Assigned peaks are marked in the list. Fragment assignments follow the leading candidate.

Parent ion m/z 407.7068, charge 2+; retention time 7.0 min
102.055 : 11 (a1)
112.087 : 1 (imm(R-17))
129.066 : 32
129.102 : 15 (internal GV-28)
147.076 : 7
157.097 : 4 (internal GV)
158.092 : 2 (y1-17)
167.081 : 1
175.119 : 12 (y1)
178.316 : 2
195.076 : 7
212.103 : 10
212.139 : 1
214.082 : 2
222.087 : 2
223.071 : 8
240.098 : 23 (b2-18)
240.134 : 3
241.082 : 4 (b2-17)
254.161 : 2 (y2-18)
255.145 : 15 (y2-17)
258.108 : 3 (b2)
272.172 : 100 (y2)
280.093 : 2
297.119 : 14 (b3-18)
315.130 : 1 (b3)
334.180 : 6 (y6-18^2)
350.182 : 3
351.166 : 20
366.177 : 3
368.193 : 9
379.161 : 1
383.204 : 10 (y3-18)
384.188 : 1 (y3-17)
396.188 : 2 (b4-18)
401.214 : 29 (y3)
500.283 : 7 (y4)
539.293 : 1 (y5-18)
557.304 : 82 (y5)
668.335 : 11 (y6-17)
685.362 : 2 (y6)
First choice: EQGVEPR
P(correct): 99%
Monoisotopic mass: 813.3981 Da; Precursor error: +1.2 ppm; Explained intensity: 76%; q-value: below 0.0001; Residues whose order the peaks leave open: none

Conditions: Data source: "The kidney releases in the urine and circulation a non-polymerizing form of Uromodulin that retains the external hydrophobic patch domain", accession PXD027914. Sample details: organism: Homo sapiens; method: Orbitrap Fusion Lumos, trypsin digest, EThcD. Proteolysis was carried out with trypsin. Peptide fragmentation: HCD.